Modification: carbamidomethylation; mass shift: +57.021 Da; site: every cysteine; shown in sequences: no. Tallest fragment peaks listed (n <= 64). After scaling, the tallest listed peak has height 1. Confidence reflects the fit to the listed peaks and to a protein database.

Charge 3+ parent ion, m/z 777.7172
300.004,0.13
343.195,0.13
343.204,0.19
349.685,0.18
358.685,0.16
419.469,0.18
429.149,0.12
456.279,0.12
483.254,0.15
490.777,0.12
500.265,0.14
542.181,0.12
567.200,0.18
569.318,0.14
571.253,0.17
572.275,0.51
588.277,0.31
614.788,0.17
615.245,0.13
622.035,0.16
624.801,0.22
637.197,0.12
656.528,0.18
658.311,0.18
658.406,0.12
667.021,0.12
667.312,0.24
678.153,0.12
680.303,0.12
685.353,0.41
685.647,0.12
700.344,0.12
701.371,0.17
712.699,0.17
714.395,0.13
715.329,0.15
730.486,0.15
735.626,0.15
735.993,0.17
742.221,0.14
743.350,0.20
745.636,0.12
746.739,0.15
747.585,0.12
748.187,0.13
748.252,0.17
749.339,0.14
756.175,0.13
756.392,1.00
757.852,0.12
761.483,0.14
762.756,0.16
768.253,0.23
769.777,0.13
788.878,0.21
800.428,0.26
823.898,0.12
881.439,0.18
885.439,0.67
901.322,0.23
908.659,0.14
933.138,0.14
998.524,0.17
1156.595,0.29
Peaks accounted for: 756.39 y7 | 885.44 y8 | 572.28 y5 | 685.35 y6 | 588.28 b10²⁺ | 1156.60 y11 | 800.43 b7 | 667.31 b12²⁺ | 343.20 y3 | 658.31 b12-H2O²⁺ | 998.52 y9 | 614.79 b11-H2O²⁺ | 701.37 b6 | 715.33 b13-NH3²⁺ | 823.90 b15²⁺ | 757.85 y14-NH3²⁺
Plausible peptides:
1. SNFRPVVSCQASLEALDNPAR (strong)
Elemental formula: C98H159N31O33S
Mass error: -6.0 ppm
Explained intensity: 41%
Cleavages seen: 9 of 20
Measured neutral mass: 2330.130 Da

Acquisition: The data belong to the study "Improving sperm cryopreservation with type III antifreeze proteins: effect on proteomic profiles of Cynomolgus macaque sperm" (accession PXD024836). The protease here was trypsin. The instrument was timsTOF Pro.